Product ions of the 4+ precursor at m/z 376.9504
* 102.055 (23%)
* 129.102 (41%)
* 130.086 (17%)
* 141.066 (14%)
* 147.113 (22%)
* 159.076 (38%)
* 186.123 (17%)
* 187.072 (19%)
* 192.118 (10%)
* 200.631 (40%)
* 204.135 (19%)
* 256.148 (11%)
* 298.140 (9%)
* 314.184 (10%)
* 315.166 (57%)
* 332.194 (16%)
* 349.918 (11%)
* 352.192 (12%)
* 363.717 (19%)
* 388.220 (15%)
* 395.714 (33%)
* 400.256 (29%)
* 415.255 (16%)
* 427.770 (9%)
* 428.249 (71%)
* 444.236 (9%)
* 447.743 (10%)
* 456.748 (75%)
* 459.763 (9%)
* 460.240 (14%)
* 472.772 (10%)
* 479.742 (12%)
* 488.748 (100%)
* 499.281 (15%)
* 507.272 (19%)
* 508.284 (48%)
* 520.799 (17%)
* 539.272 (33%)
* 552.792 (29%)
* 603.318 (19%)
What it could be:
* KGEITGEVRM(+15.99)PSGK 50%
* KGELTGEVRM(+15.99)PSGK 50%
Leucine and isoleucine cannot be told apart here.
Peak annotations under the best match:
102.055 imm E
129.102 y1-H2O
130.086 y1-NH3
141.066 int TG-H2O
147.113 y1
159.076 int TG
186.123 b2
187.072 int GE
204.135 y2
256.148 b5-H2O^2
298.140 b3-NH3
315.166 b3
363.717 y7-CH4SO^2
388.220 y4
395.714 y7^2
400.256 a4
428.249 b4
456.748 y9-CH4SO^2
460.240 y8^2
479.742 y9-H2O^2
488.748 y9^2
507.272 y10-CH4SO^2
539.272 y10^2

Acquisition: Sample source (organism): Homo sapiens. enzyme=trypsin. MS2 fragmentation method: HCD.